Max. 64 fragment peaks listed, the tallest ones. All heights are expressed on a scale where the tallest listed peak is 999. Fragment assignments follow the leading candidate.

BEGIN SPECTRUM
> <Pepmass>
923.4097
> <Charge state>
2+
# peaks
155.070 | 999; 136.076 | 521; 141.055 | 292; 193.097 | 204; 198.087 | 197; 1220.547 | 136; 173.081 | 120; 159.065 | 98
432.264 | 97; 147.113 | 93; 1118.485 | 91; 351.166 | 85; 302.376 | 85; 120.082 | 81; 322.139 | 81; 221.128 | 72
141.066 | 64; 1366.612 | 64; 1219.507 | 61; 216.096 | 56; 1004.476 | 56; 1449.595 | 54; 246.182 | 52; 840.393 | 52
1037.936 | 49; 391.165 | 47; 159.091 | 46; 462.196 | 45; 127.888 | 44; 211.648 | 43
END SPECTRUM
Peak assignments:
mz,ion
147.113,y1 +K
246.182,y2 +V
432.264,y3 +W
840.393,y6 +YMN
1118.485,y8 +DY
1366.612,y10 +FT
216.096,b3 +ASG
141.066,b2-H2O
198.087,b3-H2O
462.196,b5-H2O
322.139,internal GYT
120.082,immonium F
136.076,immonium Y
159.091,immonium W
Top hit: ASGYTFTDYYMNWVK
Probability correct: 0.99
Molecular formula: C87H116N18O25S
Precursor error: -1.7 ppm
Matched intensity: 39%
Bond coverage: 7 of 14
Residues whose order the peaks leave open: A1-G3, Y4-T5, F6-T7, D8-Y9, Y10-N12

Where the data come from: Digestion was done with trypsin. The experiment used Orbitrap Fusion as its mass spectrometer. Where isotope peaks gave a fragment's charge, it was converted to its singly charged m/z.